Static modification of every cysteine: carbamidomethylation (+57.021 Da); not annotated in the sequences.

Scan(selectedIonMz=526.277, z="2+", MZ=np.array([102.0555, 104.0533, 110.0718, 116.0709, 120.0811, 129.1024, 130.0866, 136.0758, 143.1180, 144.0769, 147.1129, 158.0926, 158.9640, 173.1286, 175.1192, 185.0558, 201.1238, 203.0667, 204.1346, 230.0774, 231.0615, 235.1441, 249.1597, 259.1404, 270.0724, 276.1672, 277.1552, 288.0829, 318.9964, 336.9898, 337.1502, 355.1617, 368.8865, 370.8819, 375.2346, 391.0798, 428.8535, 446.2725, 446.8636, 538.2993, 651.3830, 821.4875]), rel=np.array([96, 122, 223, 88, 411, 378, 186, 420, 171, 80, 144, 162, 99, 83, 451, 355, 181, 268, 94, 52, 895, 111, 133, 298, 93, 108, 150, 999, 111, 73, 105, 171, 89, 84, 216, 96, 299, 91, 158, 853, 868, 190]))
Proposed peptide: DDGLIYVTR (fair) / DDGLIYISR (speculative)
The fragments do not clearly separate these candidates.
Interpreted peaks, taking the likeliest candidate: 136.0758 [Imm-Y] | 158.0926 [y1-NH3] | 173.1286 [int(VT-CO)] | 175.1192 [y1] | 201.1238 [int(VT)] | 203.0667 [a2] | 231.0615 [b2] | 249.1597 [int(IY-CO)] | 259.1404 [y2-NH3] | 270.0724 [b3-H2O] | 276.1672 [y2] | 277.1552 [int(IY)] | 288.0829 [b3] | 375.2346 [y3] | 538.2993 [y4] | 651.3830 [y5] | 821.4875 [y7]

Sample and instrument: The sample originates from Rattus norvegicus. The peptides come from proteins digested with trypsin.